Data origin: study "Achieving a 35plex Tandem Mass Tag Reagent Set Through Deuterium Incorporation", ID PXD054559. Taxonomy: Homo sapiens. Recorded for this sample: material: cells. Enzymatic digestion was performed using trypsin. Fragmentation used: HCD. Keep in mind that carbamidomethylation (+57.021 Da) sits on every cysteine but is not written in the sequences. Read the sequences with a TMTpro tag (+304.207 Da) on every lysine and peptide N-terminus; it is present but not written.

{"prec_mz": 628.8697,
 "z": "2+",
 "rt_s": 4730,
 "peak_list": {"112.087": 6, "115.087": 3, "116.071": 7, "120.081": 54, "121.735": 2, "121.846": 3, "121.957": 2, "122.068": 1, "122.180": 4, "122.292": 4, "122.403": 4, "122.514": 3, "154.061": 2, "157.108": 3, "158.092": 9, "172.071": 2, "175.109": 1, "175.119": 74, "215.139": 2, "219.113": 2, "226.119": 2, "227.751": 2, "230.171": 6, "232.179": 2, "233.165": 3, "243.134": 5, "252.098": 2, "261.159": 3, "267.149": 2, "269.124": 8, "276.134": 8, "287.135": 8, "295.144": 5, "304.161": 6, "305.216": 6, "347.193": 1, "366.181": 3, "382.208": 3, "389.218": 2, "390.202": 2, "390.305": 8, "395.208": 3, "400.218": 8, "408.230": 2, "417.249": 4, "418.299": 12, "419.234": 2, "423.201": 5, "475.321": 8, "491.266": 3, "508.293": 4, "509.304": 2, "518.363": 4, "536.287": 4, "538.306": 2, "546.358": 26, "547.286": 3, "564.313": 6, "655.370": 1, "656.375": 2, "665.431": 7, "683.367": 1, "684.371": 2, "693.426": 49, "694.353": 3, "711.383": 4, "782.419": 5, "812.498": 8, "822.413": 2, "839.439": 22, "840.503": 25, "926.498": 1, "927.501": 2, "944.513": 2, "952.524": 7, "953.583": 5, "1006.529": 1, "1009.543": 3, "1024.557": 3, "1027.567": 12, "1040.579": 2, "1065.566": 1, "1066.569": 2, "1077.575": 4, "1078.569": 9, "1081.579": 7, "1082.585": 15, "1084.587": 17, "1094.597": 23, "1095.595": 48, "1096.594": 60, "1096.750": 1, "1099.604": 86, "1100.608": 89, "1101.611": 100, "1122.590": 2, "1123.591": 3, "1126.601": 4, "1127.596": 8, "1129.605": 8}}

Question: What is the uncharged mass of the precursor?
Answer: 1255.725 Da; that is (m/z − 1.00728) times 2.

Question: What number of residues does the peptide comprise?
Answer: 8 amino acid residues.

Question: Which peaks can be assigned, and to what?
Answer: 175.12: y1 | 304.16: y2 | 417.25: y3 | 564.31: y4 | 711.38: y5 | 782.42: y6 | 839.44: y7 | 418.30: b1 | 475.32: b2 | 546.36: b3 | 693.43: b4 | 840.50: b5 | 953.58: b6 | 157.11: y1-H2O | 158.09: y1-NH3 | 287.14: y2-NH3 | 400.22: y3-NH3 | 547.29: y4-NH3 | 694.35: y5-NH3 | 347.19: y5-H2O 2+ | 822.41: y7-NH3 | 390.31: a1 | 518.36: a3 | 665.43: a4 | 812.50: a5 | 276.13: GAF internal | 366.18: AFF internal | 390.20: FLE internal | 408.23: FFL internal | 423.20: GAFF internal | 112.09: immonium R-NH3 | 120.08: immonium F | 305.22: tag ion

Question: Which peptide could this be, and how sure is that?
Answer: LGAFFLER
Confidence in the match: 99%
Close rivals: none

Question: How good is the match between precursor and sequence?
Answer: Since the calculated m/z is 628.8698, the error works out to -0.1 ppm.

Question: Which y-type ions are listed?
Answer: y1, y2, y3, y4, y5, y6 and y7.